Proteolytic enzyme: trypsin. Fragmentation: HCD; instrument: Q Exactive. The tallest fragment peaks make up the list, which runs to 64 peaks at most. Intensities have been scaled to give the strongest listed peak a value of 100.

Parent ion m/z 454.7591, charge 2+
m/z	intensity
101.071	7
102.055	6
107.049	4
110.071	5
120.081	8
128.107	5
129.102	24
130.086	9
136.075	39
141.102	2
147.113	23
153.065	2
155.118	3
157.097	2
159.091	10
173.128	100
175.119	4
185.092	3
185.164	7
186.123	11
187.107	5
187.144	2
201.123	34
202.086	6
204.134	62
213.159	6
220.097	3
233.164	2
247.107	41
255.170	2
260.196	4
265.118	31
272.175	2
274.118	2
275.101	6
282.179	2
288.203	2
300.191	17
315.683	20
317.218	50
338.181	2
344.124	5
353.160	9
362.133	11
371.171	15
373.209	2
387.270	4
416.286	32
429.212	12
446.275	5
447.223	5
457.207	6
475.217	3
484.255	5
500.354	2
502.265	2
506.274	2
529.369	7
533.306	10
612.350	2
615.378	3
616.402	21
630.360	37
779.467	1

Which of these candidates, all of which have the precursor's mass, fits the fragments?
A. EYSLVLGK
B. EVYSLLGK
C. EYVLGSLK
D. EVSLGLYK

Choose A, EYSLVLGK.

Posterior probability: 99%
Identified fragments: y1 +K = 147.113; y2 +G = 204.134; y3 +L = 317.218; y4 +V = 416.286; y5 +L = 529.369; y6 +S = 616.402; y7 +Y = 779.467; y1-18 = 129.102; y1-17 = 130.086; y2-18 = 186.123; y2-17 = 187.107; y3-17 = 300.191; b2-18 = 275.101; b3-18 = 362.133; b4-18 = 475.217; a1 = 102.055; a2 = 265.118; SL-28 internal = 173.128; LV-28 internal = 185.164; SL internal = 201.123; LV internal = 213.159; imm. Y = 136.075